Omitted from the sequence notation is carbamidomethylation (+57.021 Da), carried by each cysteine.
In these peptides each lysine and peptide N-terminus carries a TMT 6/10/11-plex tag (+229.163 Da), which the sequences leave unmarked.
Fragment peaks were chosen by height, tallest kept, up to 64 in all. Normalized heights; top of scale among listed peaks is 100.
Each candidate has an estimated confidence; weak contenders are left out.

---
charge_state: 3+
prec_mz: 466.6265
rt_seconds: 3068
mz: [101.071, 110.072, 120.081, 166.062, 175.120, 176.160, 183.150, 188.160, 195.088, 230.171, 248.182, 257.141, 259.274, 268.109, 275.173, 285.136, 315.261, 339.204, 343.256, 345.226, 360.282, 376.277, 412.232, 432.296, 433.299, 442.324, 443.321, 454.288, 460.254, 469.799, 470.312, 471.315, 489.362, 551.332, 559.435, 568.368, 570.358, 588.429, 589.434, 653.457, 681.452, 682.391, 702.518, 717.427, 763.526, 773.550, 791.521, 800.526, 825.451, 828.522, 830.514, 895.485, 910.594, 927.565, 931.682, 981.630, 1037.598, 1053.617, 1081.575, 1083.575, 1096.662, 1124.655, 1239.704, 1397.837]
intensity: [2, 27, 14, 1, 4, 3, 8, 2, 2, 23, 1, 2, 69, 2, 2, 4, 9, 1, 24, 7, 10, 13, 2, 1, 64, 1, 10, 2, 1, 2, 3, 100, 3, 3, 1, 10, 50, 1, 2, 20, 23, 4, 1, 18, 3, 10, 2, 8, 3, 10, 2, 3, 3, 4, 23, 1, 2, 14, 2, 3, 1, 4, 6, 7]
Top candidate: IQPIFHGK (prob. 0.99)
Error: -1.4 ppm
Explained intensity: 67%
Bond coverage: 7 of 7
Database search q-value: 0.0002
Protein match: Ornithine carbamoyltransferase (argF, P18186)
Residues: 40-47
Protein's organism: Bacillus subtilis
Observed mass: 1396.858 Da
Ion assignments:
ion	m/z
y1	376.277
y2	433.299
y3	570.358
y4	717.427
y5	830.514
y6	927.565
b1	343.256
b2	471.315
b3	568.368
b4	681.452
b5	828.522
b2-NH3	454.288
a1	315.261
a2	443.321
a4	653.457
a5	800.526
internal HG	195.088
internal FH-CO	257.141
internal FH	285.136
internal QPI	339.204
imm(Q)	101.071
imm(H)	110.072
imm(F)	120.081
whole tag	230.171

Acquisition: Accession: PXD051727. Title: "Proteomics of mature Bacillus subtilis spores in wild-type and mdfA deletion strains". The sample under study is from Bacillus subtilis PY79. Conditions of this sample: strain: PY79; material: mature spores; extract: high pH reversed-phase peptide fraction; fraction: 7. The protease here was trypsin. Acquisition instrument: Orbitrap Fusion.